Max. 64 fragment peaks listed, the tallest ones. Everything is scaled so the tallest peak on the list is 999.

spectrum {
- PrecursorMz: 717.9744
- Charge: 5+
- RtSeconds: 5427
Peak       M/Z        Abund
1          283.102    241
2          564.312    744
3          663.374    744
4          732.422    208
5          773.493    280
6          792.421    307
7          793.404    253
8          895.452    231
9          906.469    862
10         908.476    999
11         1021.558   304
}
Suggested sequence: NHTATHLLHAALHNVIGNHATQAGSLNEVEFLR, 0.60
Observed mass: 3584.836 Da
Fragment ions:
564.31  y4
663.37  y5
792.42  y6
906.47  y7

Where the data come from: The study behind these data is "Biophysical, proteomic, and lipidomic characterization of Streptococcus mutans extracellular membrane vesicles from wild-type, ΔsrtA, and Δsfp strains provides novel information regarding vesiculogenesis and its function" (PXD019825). The sample was sourced from Streptococcus mutans serotype C. Streptococcus mutans wild type and deletion mutants of sortase A and the 4'-phosphopantetheinyl transferase Sfp were compared. These runs are the proteomes of cytoplasmic membrane preparations from each strain. The design tests how the gene deletions change the membrane proteome. The digesting enzyme was trypsin. The instrument used was Q Exactive HF.